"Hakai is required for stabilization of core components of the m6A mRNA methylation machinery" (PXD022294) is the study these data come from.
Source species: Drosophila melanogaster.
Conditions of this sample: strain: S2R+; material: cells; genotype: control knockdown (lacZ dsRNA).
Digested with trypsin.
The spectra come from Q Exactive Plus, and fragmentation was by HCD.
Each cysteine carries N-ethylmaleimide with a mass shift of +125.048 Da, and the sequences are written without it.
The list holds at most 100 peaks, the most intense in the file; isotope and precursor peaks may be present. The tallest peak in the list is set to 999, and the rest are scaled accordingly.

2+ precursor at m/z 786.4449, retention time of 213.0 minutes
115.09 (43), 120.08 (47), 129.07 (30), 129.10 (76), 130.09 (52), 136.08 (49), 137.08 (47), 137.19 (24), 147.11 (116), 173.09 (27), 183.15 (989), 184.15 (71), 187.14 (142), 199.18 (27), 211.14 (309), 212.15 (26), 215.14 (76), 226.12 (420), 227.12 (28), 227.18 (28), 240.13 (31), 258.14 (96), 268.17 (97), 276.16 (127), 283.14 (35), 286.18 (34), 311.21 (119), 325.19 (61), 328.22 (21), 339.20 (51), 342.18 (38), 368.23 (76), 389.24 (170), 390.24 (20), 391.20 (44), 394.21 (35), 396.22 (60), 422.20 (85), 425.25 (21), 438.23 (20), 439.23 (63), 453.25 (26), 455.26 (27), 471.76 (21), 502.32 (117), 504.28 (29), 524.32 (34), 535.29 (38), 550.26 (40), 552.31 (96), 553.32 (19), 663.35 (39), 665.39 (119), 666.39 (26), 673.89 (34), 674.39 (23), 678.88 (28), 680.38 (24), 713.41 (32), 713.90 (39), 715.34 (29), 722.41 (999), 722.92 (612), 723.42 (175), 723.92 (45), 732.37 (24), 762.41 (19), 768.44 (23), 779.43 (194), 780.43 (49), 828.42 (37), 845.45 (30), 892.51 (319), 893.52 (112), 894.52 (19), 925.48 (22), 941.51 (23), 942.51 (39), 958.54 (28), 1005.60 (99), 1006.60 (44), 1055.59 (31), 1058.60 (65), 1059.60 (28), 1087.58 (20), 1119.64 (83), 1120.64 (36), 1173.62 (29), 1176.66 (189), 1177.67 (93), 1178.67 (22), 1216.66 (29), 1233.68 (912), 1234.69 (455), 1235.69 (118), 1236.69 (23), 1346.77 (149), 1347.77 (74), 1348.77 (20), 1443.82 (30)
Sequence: GAPIGGNILNYLLEK
Probability: 0.99
Not ruled out: none in contention
Theoretical neutral mass: 1570.8719 Da | Share of listed intensity explained: 88% | Cleavages seen: 13 of 14 | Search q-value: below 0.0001
Identified fragments: 147.11 is y1 +K; 276.16 is y2 +E; 389.24 is y3 +L; 502.32 is y4 +L; 665.39 is y5 +Y; 779.43 is y6 +N; 892.51 is y7 +L; 1005.60 is y8 +I; 1119.64 is y9 +N; 1176.66 is y10 +G; 1233.68 is y11 +G; 1346.77 is y12 +I; 673.89 is y12++; 1443.82 is y13 +P; 722.41 is y13++; 129.07 is b2 +GA; 226.12 is b3 +P; 339.20 is b4 +I; 396.22 is b5 +G; 453.25 is b6 +G; 680.38 is b8 +NI; 129.10 is y1-H2O; 130.09 is y1-NH3; 258.14 is y2-H2O; 762.41 is y6-NH3; 1216.66 is y11-NH3; 713.41 is y13-H2O++; 713.90 is y13-NH3++; 550.26 is b7-NH3; 663.35 is b8-NH3; 311.21 is a4; 368.23 is a5; 425.25 is a6; 183.15 is PI-CO internal; 199.18 is IL-CO internal; 211.14 is PI internal; 227.18 is IL internal; 268.17 is PIG internal; 325.19 is PIGG internal; 342.18 is IGGN internal; 391.20 is LNY internal; 439.23 is PIGGN internal; 455.26 is NILN internal; 504.28 is ILNY internal; 552.31 is PIGGNI internal; 136.08 is Imm-Y; 184.15 is PI-CO internal isotope; 212.15 is PI internal isotope; 227.12 is b3 isotope; 390.24 is y3 isotope; 553.32 is PIGGNI internal isotope; 666.39 is y5 isotope; 674.39 is y12++ isotope; 722.92 is y13++ isotope; 723.42 is y13++ 2nd isotope; 723.92 is y13++ 3rd isotope; 780.43 is y6 isotope; 893.52 is y7 isotope; 894.52 is y7 2nd isotope; 1006.60 is y8 isotope; 1120.64 is y9 isotope; 1177.67 is y10 isotope; 1178.67 is y10 2nd isotope; 1234.69 is y11 isotope; 1235.69 is y11 2nd isotope; 1236.69 is y11 3rd isotope; 1347.77 is y12 isotope; 1348.77 is y12 2nd isotope